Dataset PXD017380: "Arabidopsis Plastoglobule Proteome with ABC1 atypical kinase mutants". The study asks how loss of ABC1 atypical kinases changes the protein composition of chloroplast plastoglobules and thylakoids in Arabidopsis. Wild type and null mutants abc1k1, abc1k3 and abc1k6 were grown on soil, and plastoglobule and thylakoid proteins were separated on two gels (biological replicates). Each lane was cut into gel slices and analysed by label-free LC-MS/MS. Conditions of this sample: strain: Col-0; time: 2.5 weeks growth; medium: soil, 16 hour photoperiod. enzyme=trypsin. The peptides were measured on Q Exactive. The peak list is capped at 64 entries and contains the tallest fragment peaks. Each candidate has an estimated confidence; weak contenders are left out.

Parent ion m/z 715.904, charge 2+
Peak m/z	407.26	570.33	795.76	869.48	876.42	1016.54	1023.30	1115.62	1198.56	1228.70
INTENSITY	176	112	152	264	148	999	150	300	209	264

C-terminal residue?
Residue: lysine (K).

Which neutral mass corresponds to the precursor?
1429.793 Da, which is the difference m/z − 1.00728 multiplied by 2.

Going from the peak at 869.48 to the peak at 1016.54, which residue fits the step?
The spacing comes out at 147.06. That corresponds to phenylalanine (F), residue mass 147.07.

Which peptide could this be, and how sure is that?
TTLVFALDYLFK
Assignment confidence: 99%

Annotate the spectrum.
* 407.26 = y3
* 570.33 = y4
* 869.48 = y7
* 1016.54 = y8
* 1115.62 = y9
* 1228.70 = y10

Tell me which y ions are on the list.
y3, y4, y7, y8, y9 and y10.